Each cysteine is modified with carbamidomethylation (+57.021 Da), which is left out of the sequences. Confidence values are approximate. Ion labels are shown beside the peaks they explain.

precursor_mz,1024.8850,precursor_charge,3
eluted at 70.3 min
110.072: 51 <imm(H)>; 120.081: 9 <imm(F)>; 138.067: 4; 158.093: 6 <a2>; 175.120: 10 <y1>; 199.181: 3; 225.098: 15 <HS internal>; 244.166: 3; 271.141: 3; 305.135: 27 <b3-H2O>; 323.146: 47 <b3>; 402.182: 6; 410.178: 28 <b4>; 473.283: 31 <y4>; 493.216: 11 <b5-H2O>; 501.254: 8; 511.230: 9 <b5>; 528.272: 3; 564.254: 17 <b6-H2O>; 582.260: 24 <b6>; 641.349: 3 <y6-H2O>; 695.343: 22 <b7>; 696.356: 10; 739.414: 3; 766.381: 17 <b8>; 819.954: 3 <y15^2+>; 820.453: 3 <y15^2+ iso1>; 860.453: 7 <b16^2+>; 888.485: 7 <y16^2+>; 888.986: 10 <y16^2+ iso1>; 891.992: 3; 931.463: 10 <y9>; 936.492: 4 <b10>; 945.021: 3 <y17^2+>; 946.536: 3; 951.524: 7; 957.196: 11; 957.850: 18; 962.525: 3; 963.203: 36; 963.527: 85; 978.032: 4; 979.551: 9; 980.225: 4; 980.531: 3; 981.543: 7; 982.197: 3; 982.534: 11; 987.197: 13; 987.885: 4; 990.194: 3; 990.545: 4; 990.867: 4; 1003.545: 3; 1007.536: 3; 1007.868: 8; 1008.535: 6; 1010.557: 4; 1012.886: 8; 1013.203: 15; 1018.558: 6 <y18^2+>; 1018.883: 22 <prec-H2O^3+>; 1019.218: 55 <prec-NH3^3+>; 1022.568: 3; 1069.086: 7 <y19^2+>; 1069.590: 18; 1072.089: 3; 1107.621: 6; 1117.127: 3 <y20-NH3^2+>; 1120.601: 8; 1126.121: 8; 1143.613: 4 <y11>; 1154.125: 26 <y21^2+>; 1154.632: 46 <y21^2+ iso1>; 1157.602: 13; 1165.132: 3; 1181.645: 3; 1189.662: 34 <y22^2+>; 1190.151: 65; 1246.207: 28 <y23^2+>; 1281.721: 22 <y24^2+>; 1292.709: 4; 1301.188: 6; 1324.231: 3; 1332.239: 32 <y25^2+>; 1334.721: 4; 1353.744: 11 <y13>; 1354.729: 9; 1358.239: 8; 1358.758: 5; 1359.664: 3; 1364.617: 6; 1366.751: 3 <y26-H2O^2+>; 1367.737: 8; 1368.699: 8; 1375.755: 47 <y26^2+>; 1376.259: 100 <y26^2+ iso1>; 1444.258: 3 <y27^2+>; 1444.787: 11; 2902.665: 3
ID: NAHSTAIAGLTFLHREPLLVTNGADNALR
Certainty: 0.99
Competing matches: nothing close
PTMs: none
Formula: C134H218N42O41
Backbone bonds with an ion: 17 of 28
From protein: WD repeat-containing protein 36 (WDR36, Q8NI36)
Protein positions: 274-302
Taxon: Homo sapiens
Precursor neutral mass: 3071.633 Da
Residues whose order the peaks leave open: N1-A2, G9-L10, R15-E16, P17-L18, L19-V20, T21-D25, N26-L28

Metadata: The sample derives from Homo sapiens. Enzyme used for proteolysis: trypsin. Fragmentation = HCD.